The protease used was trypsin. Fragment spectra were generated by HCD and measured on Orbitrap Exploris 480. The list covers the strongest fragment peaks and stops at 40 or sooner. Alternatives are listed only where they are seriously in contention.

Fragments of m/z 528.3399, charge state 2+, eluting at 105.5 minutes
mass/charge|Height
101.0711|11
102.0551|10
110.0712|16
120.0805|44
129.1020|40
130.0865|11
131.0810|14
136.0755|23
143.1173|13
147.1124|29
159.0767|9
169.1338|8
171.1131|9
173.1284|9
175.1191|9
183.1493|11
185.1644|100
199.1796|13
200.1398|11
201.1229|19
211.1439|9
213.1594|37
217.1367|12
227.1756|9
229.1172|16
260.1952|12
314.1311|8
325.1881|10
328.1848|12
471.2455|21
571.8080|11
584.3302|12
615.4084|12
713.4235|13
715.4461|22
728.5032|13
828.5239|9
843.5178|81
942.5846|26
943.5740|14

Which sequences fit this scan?
IVDIIELLK [0.99]

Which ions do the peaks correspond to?
147.1124: y1+, 260.1952: y2+, 615.4084: y5+, 843.5178: y7+, 942.5846: y8+, 213.1594: b2+, 328.1848: b3+, 129.1020: y1-H2O+, 130.0865: y1-NH3+, 185.1644: a2+, 199.1796: int. II-CO, 201.1229: int. DI-CO, 227.1756: int. II, 229.1172: int. DI, 471.2455: int. DIIE, 102.0551: imm E

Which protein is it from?
site-specific DNA-methyltransferase (adenine-specific) (DW075_01165, A0A415G1J1, Bacteroides xylanisolvens), residues 515 to 523.

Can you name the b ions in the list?
b2 and b3.